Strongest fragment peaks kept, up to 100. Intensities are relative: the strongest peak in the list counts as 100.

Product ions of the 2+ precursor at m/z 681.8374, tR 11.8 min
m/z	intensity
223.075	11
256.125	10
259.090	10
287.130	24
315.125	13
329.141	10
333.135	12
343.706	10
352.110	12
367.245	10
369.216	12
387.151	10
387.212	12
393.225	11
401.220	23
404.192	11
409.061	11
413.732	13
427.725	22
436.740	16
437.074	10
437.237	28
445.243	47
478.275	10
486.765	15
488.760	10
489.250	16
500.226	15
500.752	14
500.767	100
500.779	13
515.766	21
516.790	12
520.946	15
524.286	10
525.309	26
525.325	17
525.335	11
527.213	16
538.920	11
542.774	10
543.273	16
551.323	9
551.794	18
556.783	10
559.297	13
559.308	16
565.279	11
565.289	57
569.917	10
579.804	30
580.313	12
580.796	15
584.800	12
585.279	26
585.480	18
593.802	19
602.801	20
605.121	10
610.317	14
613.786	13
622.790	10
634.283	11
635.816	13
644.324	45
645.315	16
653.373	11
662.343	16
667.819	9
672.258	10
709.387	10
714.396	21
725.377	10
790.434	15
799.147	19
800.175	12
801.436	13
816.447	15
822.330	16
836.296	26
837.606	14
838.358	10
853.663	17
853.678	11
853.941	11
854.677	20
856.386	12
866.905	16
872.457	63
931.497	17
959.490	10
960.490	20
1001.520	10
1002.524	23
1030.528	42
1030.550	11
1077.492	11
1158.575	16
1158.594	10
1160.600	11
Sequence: SAPIRPSYSAQEG
Match confidence: 0.99
Other candidates: nothing close
Modifications: none
Formula: C58H91N17O21
Mass error: +2.0 ppm
Share of listed intensity explained: 28%
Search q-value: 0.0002
Protein's organism: Mus musculus
Observed mass: 1361.660 Da
Peak identities: 256.125 [b3], 315.125 [y3-18], 333.135 [y3], 367.245 [internal PIR], 369.216 [b4], 387.151 [y4-17], 427.725 [b8-18^2], 436.740 [b8^2], 515.766 [b10^2], 525.309 [b5], 579.804 [b11^2], 593.802 [y11-18^2], 602.801 [y11^2], 634.283 [internal PSYSAQ], 635.816 [b12-17^2], 644.324 [b12^2], 709.387 [b7], 714.396 [internal PIRPSY], 838.358 [y8], 872.457 [b8], 931.497 [a9], 959.490 [b9], 1030.528 [b10], 1158.594 [b11]

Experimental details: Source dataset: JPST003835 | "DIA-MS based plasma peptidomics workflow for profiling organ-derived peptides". Sample: Mus musculus. Experimental condition: material: kidney; extract: endogenous peptide extract. Digestion protocol: none (no protease). Measurements were performed with timsTOF HT as the instrument.